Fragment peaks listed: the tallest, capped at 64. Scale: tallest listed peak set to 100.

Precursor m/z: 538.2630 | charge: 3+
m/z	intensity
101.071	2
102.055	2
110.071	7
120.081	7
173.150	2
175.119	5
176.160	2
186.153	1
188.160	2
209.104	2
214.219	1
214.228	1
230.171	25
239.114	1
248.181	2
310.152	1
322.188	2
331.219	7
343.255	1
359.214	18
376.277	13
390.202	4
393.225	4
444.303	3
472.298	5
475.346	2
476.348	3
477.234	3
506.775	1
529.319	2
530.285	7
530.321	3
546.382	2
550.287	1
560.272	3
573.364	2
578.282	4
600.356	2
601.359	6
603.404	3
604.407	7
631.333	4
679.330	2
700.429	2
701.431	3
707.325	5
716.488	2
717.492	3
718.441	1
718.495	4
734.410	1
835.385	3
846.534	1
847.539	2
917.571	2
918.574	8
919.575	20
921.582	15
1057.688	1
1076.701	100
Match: [+229.1629]-C[+57.0215]STEQFTHAFR (99%)
Mods: a TMT 6/10/11-plex tag on the N-terminus and carbamidomethylation on C1
Elemental formula: C67[13C]4H106N19[15N]O21S
Monoisotopic mass: 1611.7667 Da
Share of listed intensity explained: 25%
Bonds covered: 10 of 10
Protein: E3 ubiquitin-protein ligase ZNF598 (ZNF598, Q86UK7)
Organism: Homo sapiens
Neutral mass: 1611.767 Da
Order taken from the database: none
Fragment matches: {"175.12": "y1", "322.19": "y2", "393.23": "y3", "530.29": "y4", "631.33": "y5", "390.20": "b1", "477.23": "b2", "578.28": "b3", "707.33": "b4", "835.39": "b5", "560.27": "b3-H2O", "550.29": "a3", "679.33": "a4", "101.07": "immonium Q", "102.06": "immonium E", "110.07": "immonium H", "120.08": "immonium F", "230.17": "intact tag"}

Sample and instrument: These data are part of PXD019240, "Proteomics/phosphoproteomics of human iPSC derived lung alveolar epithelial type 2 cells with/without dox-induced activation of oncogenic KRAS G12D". Source species: Homo sapiens. Conditions of this sample: strain: iPSC line with NKX2-1 GFP and SFTPC tdTomato reporters; material: iPSC-derived alveolar epithelial type 2 cells; genotype: doxycycline-inducible KRAS G12D in AAVS1; extract: whole proteome; tmt mix: doxycycline vs vehicle. Peptides were produced with trypsin as the protease. MS/MS acquired on Q Exactive HF-X. Fragment peaks have been charge-reduced to 1+ wherever their charge could be determined.